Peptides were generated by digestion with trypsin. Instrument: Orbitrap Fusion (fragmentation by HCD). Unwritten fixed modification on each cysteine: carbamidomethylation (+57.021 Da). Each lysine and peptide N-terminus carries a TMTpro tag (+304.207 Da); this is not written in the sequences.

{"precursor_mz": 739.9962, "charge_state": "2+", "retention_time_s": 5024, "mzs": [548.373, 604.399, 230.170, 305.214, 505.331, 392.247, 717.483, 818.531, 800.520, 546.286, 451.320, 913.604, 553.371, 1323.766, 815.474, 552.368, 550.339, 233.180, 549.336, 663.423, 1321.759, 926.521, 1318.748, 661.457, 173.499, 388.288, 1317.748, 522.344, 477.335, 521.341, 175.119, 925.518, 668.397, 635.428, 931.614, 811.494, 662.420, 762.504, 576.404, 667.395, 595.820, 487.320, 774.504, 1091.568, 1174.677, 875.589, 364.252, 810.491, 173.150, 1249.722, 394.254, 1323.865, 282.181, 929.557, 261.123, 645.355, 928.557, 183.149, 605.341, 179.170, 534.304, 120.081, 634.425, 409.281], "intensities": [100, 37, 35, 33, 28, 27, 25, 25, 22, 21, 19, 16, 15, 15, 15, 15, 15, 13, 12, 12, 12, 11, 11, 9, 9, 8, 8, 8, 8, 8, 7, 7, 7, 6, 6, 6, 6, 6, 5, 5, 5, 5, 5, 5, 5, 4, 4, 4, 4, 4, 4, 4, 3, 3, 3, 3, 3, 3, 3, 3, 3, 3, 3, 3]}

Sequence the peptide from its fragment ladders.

The precursor is at m/z 739.9962, its charge is 2+, and its neutral mass is 1477.978 Da.

y ladder (C-terminus first), start = water + proton (19.018):
y1 451.320: +432.302 = K(+304.21)
y2 548.373: +97.053 = P
y3 661.457: +113.084 = L/I
y4 762.504: +101.047 = T
y5 875.589: +113.085 = L/I
Delta mass, final y ion to intact peptide (MH+): 603.40 = a stretch that the mass alone does not identify

b fragments, read from the N-terminus, starting with one proton (1.007):
b1 392.247: +391.240 = S with the terminal +304.21
b2 505.331: +113.084 = L/I
b3 604.399: +99.068 = V
b4 717.483: +113.084 = L/I
b5 818.531: +101.048 = T
b6 931.614: +113.083 = L/I
The gap from the last b ion to the whole peptide (MH+, less water) is 529.36, which corresponds to a mass that would fit K(+304.21) + P

Peptide matched to the spectrum: SIVLTIPK, computed mass 1477.973 Da. The mass differences alone cannot distinguish L from I.

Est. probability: 0.99
Peaks accounted for: 548.373 (y2), 604.399 (b3), 305.214 (cleaved tag), 505.331 (b2), 392.247 (b1), 717.483 (b4), 818.531 (b5), 800.520 (b5-H2O), 451.320 (y1), 913.604 (b6-H2O), 661.457 (y3), 477.335 (a2), 931.614 (b6), 762.504 (y4), 576.404 (a3), 487.320 (b2-H2O), 875.589 (y5), 364.252 (a1)